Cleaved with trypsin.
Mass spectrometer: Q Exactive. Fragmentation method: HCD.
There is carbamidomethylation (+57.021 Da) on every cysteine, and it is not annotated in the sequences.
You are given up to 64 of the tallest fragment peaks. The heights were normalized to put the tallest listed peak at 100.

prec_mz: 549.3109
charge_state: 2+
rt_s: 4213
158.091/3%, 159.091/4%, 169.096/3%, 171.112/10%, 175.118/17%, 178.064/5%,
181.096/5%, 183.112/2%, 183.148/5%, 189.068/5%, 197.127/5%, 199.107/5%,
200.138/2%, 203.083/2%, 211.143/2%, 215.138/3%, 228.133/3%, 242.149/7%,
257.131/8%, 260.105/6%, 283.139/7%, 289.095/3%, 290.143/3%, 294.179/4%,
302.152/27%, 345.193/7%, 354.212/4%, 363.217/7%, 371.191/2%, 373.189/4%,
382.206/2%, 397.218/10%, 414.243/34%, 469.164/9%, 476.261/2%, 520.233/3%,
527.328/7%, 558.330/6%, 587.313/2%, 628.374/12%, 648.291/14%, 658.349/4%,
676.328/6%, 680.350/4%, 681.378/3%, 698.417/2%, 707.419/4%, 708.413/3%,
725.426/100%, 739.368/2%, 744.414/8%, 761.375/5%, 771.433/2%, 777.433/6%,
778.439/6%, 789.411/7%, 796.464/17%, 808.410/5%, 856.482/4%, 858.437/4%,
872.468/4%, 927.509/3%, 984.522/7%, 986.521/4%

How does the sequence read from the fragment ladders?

At charge 2+, a precursor m/z of 549.3109 gives a neutral mass of 1096.607 Da.

y series, read from the C-terminus, starting from water plus a proton (19.018):
y1 175.118: +156.100 = R
y? 414.243: +239.125 = an unassigned stretch
y? 527.328: +113.085 = L/I
y? 628.374: +101.046 = T
y? 725.426: +97.052 = P
y? 796.464: +71.038 = A
y? 927.509: +131.045 = M
y? 984.522: +57.013 = G
Mass difference, last y ion to MH+: 113.09 = L/I

b-ion series, N-terminus onward, starting at 1.007 (a proton):
b2 171.112: +170.105 = tentatively A + V, or G + L/I, order unknown
b3 302.152: +131.040 = M
b4 373.189: +71.037 = A

Result: LGMAPTL(239.125 Da)R, incomplete where a mass is shown. I and L are not distinguished.

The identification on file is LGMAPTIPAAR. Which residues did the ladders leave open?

PAA weighs 239.127, for the gap of 239.125.
Peptide mass: 1096.606 Da (calculated).

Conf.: 0.99
Annotated peaks:
y(1)-NH3 158.09
AP internal 169.10
b(2) 171.11
y(1) 175.12
PT-H2O internal 181.10
IP-CO internal 183.15
GM internal 189.07
TI-H2O internal 197.13
PT internal 199.11
MA internal 203.08
IP internal 211.14
TI internal 215.14
GMA internal 260.11
b(3) 302.15
a(4) 345.19
y(7)-H2O++ 354.21
y(7)++ 363.22
b(4) 373.19
y(4)-NH3 397.22
y(4) 414.24
y(5) 527.33
y(6) 628.37
y(7)-H2O 707.42
y(7) 725.43
y(8) 796.46
y(9) 927.51
y(10) 984.52